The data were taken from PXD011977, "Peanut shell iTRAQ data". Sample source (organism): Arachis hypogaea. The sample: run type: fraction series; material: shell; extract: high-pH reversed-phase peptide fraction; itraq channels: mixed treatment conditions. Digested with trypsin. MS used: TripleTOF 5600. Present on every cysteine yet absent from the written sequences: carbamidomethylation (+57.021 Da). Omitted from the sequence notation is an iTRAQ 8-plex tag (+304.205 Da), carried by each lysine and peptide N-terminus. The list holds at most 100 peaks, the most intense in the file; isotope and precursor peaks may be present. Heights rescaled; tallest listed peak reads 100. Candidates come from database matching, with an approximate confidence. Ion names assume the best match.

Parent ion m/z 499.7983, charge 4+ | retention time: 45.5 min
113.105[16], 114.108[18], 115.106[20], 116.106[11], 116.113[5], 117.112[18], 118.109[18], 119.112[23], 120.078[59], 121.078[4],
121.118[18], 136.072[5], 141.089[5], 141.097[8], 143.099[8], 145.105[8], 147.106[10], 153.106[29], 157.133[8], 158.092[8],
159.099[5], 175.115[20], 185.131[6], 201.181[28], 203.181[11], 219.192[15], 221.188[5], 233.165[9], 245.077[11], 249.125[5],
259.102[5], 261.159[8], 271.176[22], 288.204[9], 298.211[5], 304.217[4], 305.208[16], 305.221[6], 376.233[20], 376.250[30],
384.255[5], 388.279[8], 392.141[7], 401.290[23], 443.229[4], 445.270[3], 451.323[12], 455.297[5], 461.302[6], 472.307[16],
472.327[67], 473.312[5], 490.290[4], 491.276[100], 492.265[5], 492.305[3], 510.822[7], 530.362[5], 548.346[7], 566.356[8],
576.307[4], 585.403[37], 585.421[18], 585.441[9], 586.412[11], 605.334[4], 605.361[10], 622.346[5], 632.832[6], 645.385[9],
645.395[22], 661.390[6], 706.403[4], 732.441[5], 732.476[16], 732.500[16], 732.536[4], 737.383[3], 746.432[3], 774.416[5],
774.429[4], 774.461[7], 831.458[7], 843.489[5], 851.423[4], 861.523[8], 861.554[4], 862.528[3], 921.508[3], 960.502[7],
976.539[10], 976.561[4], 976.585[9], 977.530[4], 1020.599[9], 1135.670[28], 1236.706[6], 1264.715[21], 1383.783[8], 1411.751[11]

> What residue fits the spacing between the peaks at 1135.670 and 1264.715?
Peak-to-peak difference 129.045; matches glutamate (E), residue mass 129.043.

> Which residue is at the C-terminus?
It is arginine (R).

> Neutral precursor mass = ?
The value is 1995.164 Da, the product of (m/z − 1.00728) and 4.

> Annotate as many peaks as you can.
- b2, 491.276
- y4, 472.327
- y5, 585.403
- b1, 376.250
- b5, 1135.670
- y3, 401.290
- tag reporter, 119.112
- y2-NH3, 271.176
- b6, 1264.715
- tag reporter, 115.106
- y1, 175.115
- tag reporter, 117.112
- tag reporter, 121.118
- tag reporter, 114.108
- tag reporter, 118.109
- tag reporter, 113.105
- y6, 732.476
- tag reporter, 116.106
- internal DE, 245.077
- b7, 1411.751
- y8, 976.539
- y2, 288.204
- internal FL-CO, 233.165
- internal DPK, 645.385
- y7, 861.523
- internal LA-CO, 157.133
- internal FL, 261.159
- y1-NH3, 158.092
- a7, 1383.783
- b4++, 510.822
- internal LA, 185.131
- a6, 1236.706
- y3-NH3, 384.255
- y4-NH3, 455.297
- internal LAL, 298.211
- tag reporter, 116.113
- internal PK, 530.362
- internal PKDE, 774.429
- y7 isotope, 862.528

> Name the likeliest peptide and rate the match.
ADPKDEFLALLR
Confidence in the match: almost certain, 99%
Alternatives: n/a

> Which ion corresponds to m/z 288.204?
The m/z 288.204 peak is y2, meaning the last 2 residues (LR), charge 1+.

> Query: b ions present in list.
b1, b2, b4, b5, b6 and b7.

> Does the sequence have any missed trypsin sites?
It contains 1, located after K4.